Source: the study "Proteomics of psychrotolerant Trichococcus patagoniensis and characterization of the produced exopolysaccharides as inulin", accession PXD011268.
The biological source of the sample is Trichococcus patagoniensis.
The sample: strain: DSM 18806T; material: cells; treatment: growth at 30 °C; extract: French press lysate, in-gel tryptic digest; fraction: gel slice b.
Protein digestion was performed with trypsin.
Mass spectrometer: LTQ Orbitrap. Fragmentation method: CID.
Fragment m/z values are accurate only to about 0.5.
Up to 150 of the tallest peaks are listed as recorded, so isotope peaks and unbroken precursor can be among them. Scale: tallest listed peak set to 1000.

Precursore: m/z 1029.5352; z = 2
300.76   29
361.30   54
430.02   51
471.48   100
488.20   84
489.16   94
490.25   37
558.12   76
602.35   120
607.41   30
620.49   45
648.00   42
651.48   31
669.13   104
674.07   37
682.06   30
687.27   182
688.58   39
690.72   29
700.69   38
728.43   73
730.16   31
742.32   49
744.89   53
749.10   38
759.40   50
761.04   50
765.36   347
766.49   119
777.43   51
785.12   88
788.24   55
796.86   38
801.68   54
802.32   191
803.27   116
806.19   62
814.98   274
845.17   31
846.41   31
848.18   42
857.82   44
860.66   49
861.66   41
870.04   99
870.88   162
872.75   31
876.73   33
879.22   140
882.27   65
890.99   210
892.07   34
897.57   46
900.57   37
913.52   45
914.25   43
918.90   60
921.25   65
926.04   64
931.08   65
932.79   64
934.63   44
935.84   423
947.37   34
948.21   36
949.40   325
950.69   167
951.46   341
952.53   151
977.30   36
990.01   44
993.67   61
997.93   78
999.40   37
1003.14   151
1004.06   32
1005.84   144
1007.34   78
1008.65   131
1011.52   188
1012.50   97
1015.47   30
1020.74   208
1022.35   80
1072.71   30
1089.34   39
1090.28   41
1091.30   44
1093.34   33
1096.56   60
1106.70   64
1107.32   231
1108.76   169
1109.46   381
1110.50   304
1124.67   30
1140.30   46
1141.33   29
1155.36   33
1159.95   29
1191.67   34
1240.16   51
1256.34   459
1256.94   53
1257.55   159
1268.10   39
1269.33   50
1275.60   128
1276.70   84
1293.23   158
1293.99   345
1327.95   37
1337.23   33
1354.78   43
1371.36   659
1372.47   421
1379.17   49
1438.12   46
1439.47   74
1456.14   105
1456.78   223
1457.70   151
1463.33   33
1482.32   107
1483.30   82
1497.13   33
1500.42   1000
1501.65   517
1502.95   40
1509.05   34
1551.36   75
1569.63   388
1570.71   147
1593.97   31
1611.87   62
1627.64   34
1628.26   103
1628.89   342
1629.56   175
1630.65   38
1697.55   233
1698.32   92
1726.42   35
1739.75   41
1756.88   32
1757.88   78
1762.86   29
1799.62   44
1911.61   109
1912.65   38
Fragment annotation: 361.30 (y3), 489.16 (y4), 602.35 (y5), 765.36 (y6), 951.46 (y7), 1022.35 (y8), 1109.46 (y9), 1256.34 (y10), 1371.36 (y11), 1500.42 (y12), 1628.89 (y13), 814.98 (y13²⁺), 1756.88 (y14), 879.22 (y14²⁺), 935.84 (y15²⁺), 430.02 (b4), 558.12 (b5), 687.27 (b6), 802.32 (b7), 949.40 (b8), 1107.32 (b10), 1456.78 (b12), 1569.63 (b13), 1697.55 (b14), 1739.75 (y14-NH3), 870.04 (y14-H2O²⁺), 669.13 (b6-H2O), 1089.34 (b10-H2O), 1275.60 (b11-H2O), 1439.47 (b12-NH3), 785.12 (b7-NH3 or b13²⁺), 1020.74 (parent-H2O²⁺), 490.25 (y4 13C), 766.49 (y6 13C), 803.27 (b7 13C), 952.53 (y7 13C), 1110.50 (y9 13C), 1276.70 (b11-H2O 13C), 1372.47 (y11 13C), 1457.70 (b12 13C), 1570.71 (b13 13C)
Assignment: STLQKEDFSAWYIQTIK, probability 99%
Mods: none | Theoretical neutral mass: 2057.0470 Da | Cleavages seen: 13 of 16 | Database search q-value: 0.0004 | Precursor neutral mass: 2057.056 Da